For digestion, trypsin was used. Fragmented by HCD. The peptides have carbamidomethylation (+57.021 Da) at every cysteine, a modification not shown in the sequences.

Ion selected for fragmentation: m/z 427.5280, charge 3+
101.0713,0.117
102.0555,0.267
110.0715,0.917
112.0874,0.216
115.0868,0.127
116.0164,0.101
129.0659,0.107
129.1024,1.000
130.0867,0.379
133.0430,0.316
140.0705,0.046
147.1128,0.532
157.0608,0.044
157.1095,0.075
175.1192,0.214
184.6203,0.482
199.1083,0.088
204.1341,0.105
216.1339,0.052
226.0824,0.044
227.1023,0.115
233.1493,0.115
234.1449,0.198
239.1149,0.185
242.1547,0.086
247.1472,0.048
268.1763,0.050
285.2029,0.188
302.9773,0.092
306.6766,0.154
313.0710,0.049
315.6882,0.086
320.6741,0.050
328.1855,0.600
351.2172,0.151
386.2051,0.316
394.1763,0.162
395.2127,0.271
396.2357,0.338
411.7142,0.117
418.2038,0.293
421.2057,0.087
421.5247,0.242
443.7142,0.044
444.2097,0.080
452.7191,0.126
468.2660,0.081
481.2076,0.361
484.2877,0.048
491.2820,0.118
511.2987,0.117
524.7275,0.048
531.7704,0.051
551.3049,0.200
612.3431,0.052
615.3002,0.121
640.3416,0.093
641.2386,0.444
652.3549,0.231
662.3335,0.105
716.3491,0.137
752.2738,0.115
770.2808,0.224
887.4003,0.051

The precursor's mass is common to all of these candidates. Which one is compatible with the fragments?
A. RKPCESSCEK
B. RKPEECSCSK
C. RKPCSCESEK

It's B: RKPEECSCSK. b and y ions matched: 2 for A, 12 for B and 2 for C.

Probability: 0.99
Ions assigned: y1 +K = 147.11 | y2 +S = 234.14 | y3 +C = 394.18 | y4 +S = 481.21 | y5 +C = 641.24 | y6 +E = 770.28 | b2 +RK = 285.20 | b4 +PE = 511.30 | b5 +E = 640.34 | b5^2 = 320.67 | b7 +CS = 887.40 | b7^2 = 444.21 | y1-18 = 129.10 | y1-17 = 130.09 | y2-18 = 216.13 | y6-18 = 752.27 | b2-17 = 268.18 | b4-18^2 = 247.15 | a5 = 612.34 | parent-18^3 = 421.52 | imm E = 102.06 | imm R-17 = 112.09 | imm C(cam) = 133.04